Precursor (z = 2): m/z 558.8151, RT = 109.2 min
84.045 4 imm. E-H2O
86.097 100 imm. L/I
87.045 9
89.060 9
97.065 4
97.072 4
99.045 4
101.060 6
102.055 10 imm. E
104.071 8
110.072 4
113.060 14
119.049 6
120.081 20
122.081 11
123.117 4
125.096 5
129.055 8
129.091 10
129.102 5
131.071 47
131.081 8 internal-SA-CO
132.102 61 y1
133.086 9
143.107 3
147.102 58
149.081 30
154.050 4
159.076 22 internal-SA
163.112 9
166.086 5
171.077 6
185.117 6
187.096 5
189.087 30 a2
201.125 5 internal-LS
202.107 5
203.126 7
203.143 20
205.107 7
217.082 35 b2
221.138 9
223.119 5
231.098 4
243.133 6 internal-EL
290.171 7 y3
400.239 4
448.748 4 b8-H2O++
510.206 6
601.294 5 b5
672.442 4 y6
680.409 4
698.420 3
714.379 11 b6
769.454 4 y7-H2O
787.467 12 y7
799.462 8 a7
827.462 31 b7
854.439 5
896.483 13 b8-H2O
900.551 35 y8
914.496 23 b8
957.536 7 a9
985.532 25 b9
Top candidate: SELDRLLSAL - very high, 99%
Error: -2.7 ppm | Explained intensity: 54% | From protein: Pleckstrin homology domain-containing family M member 2 (PLEKHM2, Q8IWE5) | Protein's organism: Homo sapiens | Residues the ladder does not order: S1-E2

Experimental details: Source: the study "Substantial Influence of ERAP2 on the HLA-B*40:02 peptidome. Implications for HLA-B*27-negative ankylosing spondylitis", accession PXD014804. Source species: Homo sapiens. Recorded for this sample: strain: HMy2.C1R transfected with HLA-B*40:02; material: B lymphoblastoid cells; extract: HLA class I-bound peptides (W6/32 immunoaffinity, acid elution). Enzyme: none (no digestion step). The mass spectrometer used was Q Exactive, with HCD as the fragmentation method.